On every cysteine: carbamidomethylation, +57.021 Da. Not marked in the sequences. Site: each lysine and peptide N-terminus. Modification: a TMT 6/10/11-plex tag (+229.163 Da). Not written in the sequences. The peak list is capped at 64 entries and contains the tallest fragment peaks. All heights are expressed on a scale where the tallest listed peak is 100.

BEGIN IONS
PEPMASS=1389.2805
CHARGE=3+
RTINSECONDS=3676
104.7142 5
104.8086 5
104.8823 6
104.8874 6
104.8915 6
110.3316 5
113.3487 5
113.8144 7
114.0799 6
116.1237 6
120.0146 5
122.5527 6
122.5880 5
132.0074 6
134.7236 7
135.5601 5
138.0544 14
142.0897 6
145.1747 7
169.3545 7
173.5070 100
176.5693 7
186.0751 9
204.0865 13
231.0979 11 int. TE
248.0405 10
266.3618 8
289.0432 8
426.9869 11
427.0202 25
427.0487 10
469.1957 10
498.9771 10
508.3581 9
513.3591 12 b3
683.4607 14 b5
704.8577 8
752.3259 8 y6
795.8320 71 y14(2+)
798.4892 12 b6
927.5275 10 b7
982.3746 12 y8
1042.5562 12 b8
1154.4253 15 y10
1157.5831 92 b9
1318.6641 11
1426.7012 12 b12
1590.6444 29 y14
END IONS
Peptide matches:
1) LGLGIDEDDPTADDTSAAVTEEMPPLEGDDDTSRMEE	90%
Mods: only the fixed ones
Error: -0.1 ppm
Cleavages seen: 11 of 36
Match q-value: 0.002
Protein's organism: Homo sapiens
Observed mass: 4164.820 Da
Specificity: one end was not made by the enzyme
Residues whose order the peaks leave open: L1-L3, G4-I5, P10-A12, D13-M23, P24-E27, G28-D29, T32-E37

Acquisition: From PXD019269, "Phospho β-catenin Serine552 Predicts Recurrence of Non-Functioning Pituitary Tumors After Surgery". Sample: Homo sapiens. Recorded for this sample: material: pituitary tumour tissue; clinical group: non-functioning pituitary tumour; extract: TiO2 phosphopeptide enrichment; tmt channels: non-invasive/non-recurrent (126), invasive (127, 129), recurrent (130); fraction: bRPLC fraction 10. The digesting enzyme was trypsin. Run on LTQ Orbitrap, fragmented with HCD.